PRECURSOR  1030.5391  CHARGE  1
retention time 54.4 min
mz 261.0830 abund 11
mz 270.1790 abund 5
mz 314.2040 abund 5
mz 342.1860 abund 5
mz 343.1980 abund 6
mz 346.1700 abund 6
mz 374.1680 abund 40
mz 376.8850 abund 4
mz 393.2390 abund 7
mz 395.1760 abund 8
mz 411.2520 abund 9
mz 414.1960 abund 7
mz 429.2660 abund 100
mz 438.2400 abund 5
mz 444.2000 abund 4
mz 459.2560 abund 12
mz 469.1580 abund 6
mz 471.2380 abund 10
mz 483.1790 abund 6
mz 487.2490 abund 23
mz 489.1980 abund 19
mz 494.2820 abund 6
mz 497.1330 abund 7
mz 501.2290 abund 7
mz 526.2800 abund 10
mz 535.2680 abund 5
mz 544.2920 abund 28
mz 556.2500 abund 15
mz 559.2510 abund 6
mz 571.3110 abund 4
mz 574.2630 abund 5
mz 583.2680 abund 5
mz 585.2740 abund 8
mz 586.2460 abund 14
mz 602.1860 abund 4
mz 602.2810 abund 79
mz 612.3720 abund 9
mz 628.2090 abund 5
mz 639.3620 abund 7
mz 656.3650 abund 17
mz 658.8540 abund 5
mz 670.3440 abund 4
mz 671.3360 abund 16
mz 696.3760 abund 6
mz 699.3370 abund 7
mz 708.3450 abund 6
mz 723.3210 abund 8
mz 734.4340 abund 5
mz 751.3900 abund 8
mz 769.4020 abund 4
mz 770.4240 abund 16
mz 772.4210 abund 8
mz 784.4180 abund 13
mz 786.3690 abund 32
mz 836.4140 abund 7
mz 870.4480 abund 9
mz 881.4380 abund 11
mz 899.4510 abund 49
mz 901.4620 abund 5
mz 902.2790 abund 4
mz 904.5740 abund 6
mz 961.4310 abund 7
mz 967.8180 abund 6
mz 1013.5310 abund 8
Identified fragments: y4 = 429.2660, y5 +D = 544.2920, b2 +ME = 261.0830, b3 +L = 374.1680, b4 +L = 487.2490, b5 +D = 602.2810, b6 +P = 699.3370, b7 +S = 786.3690, b8 +L = 899.4510, y3-H2O = 314.2040, y4-H2O = 411.2520, y5-H2O = 526.2800, y6-H2O = 639.3620, b8-H2O = 881.4380, a3 = 346.1700, a4 = 459.2560, a6 = 671.3360, parent-NH3 = 1013.5310, internal-ELLD = 471.2380
Candidates:
* MELLDPSLL - near certain
Mods: none
Theoretical neutral mass: 1029.5416 Da
Mass error: -9.5 ppm
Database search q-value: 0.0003
Protein match: Ras and Rab interactor 2 (RIN2, Q8WYP3)
Organism: Homo sapiens
Precursor neutral mass: 1029.532 Da
Residues the ladder does not order: M1-E2

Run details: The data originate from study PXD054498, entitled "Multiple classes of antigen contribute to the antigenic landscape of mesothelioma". The biological source of the sample is Homo sapiens. Sample conditions: material: pleural effusion cells; clinical group: epithelioid malignant pleural mesothelioma; extract: HLA class I peptides (W6/32 immunoprecipitation). Which protease was used? None; the peptides were measured undigested. The spectra were recorded on Bruker Daltonics timsTOF series.